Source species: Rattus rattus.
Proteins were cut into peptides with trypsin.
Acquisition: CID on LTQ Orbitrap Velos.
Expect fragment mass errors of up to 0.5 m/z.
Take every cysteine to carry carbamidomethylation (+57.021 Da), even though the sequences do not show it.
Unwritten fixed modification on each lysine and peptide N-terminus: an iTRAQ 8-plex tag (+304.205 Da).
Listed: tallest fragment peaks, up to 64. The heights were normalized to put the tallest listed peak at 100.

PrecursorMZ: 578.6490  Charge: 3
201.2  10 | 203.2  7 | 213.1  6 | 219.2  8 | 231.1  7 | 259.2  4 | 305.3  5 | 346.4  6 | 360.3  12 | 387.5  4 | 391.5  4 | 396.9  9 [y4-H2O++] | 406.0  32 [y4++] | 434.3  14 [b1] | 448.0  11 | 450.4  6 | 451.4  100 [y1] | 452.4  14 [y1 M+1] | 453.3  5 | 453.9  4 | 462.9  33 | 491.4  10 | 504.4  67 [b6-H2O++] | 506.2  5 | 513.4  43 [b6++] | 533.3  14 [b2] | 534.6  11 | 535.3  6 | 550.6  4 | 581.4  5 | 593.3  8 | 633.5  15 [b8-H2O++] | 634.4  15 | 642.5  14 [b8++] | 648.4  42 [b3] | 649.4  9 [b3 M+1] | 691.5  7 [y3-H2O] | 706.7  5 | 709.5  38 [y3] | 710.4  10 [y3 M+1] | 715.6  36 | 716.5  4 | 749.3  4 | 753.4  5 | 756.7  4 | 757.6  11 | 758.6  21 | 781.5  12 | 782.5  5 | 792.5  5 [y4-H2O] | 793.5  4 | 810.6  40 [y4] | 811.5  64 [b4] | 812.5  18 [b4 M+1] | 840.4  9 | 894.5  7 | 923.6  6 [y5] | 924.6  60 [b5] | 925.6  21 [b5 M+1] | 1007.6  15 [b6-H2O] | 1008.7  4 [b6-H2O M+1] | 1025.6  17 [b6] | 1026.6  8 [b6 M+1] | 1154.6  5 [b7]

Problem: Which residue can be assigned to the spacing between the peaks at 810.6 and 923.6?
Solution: A gap of 113.0 fits leucine or isoleucine (L/I), residue mass 113.1.

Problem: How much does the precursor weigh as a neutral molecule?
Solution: 1732.925 Da, from (m/z − 1.00728) × 3.

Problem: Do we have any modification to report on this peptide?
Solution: Modifications to report: none.

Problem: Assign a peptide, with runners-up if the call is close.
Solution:
1) EVDYLTEEK - near certain

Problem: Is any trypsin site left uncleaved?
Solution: Zero missed sites.